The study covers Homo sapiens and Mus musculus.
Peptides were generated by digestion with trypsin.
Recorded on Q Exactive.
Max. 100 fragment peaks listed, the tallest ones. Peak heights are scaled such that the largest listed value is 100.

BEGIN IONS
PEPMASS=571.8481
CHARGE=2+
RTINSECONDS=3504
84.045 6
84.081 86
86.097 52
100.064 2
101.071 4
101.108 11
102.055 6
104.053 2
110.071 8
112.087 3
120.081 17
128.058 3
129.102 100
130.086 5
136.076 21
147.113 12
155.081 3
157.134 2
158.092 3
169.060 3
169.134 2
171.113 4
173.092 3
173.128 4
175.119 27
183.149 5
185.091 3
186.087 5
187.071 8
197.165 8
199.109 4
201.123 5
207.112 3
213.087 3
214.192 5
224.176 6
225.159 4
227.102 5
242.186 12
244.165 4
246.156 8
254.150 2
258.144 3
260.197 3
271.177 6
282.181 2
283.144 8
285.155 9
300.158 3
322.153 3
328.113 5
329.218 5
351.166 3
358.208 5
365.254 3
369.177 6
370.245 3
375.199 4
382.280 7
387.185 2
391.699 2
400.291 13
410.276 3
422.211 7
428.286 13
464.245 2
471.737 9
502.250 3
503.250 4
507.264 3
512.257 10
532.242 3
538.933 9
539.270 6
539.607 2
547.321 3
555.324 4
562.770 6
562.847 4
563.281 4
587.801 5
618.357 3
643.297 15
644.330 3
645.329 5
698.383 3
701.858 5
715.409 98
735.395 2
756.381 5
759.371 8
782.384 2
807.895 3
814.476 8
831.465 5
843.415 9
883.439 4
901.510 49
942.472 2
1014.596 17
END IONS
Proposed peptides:
- KLSVPASVVSR (99%)
Chemical formula: C50H91N15O15; Theoretical neutral mass: 1141.6819 Da; Error: -0.2 ppm; Explained intensity: 47%; Observed mass: 1141.682 Da; Order taken from the database: S7-S10
Assignments: 175.119 is y1+, 547.321 is y5+, 618.357 is y6+, 715.409 is y7+, 358.208 is y7++, 814.476 is y8+, 901.510 is y9+, 1014.596 is y10+, 242.186 is b2+, 329.218 is b3+, 428.286 is b4+, 158.092 is y1-NH3+, 698.383 is y7-NH3+, 224.176 is b2-H2O+, 225.159 is b2-NH3+, 410.276 is b4-H2O+, 101.108 is a1+, 214.192 is a2+, 400.291 is a4+, 562.847 is precursor-H2O++, 258.144 is int ASV, 84.081 is Imm-K-NH3, 86.097 is Imm-L/I, 112.087 is Imm-R-NH3
Likely co-fragmented peptide: EGLSIMHEAR, 2+, precursor 571.78. Ions: 187.071 is b2+, 246.156 is y2+, 375.199 is y3+, 387.185 is b4+, 512.257 is y4+, 643.297 is y5+, 756.381 is y6+, 843.415 is y7+